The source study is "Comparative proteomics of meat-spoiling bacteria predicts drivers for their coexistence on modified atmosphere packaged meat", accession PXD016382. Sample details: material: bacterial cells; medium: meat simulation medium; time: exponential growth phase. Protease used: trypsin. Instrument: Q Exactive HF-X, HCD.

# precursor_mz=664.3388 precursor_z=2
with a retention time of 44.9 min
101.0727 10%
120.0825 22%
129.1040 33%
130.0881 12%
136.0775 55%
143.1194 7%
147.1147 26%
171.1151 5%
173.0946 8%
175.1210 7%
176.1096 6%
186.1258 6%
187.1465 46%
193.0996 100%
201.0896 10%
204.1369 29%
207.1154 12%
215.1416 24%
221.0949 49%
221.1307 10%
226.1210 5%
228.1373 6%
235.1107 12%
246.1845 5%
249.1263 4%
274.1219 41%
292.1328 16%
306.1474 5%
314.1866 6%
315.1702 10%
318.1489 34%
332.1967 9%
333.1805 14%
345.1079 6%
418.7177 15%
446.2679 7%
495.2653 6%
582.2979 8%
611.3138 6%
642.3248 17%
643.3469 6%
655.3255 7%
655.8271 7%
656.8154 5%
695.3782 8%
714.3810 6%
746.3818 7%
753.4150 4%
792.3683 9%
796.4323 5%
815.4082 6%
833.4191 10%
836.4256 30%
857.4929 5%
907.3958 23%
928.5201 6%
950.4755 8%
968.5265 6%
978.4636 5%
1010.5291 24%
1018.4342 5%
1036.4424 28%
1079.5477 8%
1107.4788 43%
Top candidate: FTS[-18.0106]DVTLSYQGK
Estimated probability: 0.80
Alternative assignments: FTSD[-18.0106]VTLSYQGK (0.05); anything else (0.15)
The peaks do not settle the modification site.
Observed mass: 1326.663 Da
Assignments (top candidate):
mz,ion
147.1147,y1
204.1369,y2
332.1967,y3
495.2653,y4
582.2979,y5
695.3782,y6
796.4323,y7
1010.5291,y9
1079.5477,y10
249.1263,b2
318.1489,b3
746.3818,b7
833.4191,b8
129.1040,y1-H2O
130.0881,y1-NH3
186.1258,y2-H2O
314.1866,y3-H2O
315.1702,y3-NH3
815.4082,b8-H2O
978.4636,b9-H2O
221.1307,a2
655.8271,p-NH3++
101.0727,immonium Q
120.0825,immonium F
136.0775,immonium Y